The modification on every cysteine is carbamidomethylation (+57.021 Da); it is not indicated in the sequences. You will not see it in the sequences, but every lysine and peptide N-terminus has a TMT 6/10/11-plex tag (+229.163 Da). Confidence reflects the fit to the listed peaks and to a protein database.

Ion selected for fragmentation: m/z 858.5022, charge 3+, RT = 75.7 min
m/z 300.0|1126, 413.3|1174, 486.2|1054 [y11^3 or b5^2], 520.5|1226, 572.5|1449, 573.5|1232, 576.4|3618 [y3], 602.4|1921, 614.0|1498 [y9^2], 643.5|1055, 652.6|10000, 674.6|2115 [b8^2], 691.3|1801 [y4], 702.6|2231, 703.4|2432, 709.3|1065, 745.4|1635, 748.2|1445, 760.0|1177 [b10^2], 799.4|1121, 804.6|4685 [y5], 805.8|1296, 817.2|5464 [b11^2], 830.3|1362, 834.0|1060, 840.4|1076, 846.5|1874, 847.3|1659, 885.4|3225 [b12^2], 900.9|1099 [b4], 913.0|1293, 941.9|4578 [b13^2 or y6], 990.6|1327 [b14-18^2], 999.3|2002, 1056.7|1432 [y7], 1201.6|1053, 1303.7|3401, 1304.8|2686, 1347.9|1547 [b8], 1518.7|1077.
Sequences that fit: {"KVITAFNDGLN[Deamidated]HLDSLK": "fairly confident, 85%"}
Error: +0.6 ppm
Explained intensity: 41%
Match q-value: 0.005

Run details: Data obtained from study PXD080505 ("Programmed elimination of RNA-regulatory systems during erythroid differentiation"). Species in the dataset: Homo sapiens and Mus musculus. Recorded for this sample: material: sorted blood reticulocytes; method: TMT multiplexed, SPS-MS3 with FAIMS; fraction: BPRP fraction 04. For digestion, trypsin was used. Fragmentation | CID. The fragment scans are low resolution (about ±0.5 m/z).